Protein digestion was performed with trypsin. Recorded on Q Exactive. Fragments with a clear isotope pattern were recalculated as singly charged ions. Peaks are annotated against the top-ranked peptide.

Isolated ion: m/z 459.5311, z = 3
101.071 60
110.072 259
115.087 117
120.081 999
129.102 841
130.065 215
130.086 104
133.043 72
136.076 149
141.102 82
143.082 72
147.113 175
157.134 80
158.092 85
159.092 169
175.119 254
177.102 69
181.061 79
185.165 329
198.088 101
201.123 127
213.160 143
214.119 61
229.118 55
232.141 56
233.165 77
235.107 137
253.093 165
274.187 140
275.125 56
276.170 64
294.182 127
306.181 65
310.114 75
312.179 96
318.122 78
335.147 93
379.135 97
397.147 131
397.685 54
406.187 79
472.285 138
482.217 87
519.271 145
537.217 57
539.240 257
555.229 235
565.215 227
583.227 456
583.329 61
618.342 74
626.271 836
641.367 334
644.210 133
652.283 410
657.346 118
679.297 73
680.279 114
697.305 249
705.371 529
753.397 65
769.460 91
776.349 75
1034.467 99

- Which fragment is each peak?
  175.119 is y1 +R, 335.147 is y2 +C(cam), 482.217 is y3 +F, 539.240 is y4 +G, 626.271 is y5 +S, 697.305 is y6 +A, 397.685 is y7^2 +P, 253.093 is b2 +DH, 310.114 is b3 +G, 397.147 is b4 +S, 583.227 is b5 +W, 680.279 is b6 +P, 158.092 is y1-NH3, 318.122 is y2-NH3, 679.297 is y6-H2O, 776.349 is y7-H2O, 379.135 is b4-H2O, 565.215 is b5-H2O, 555.229 is a5, 652.283 is a6, 110.072 is H immonium, 120.081 is F immonium, 133.043 is C(cam) immonium, 159.092 is W immonium

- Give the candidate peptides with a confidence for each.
  DHGSWPASGFC(cam)R (secure, 99%)

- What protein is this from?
  3-keto-disaccharide hydrolase domain-containing protein (NEMVEDRAFT_v1g246689, A7SQ30), residues 44 to 55.

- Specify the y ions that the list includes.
  y1, y2, y3, y4, y5, y6 and y7.

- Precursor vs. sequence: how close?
  The m/z calculates to 459.5315, so the error is -0.9 ppm.

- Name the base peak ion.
  The signal at m/z 120.081 corresponds to F immonium, namely the immonium ion of phenylalanine.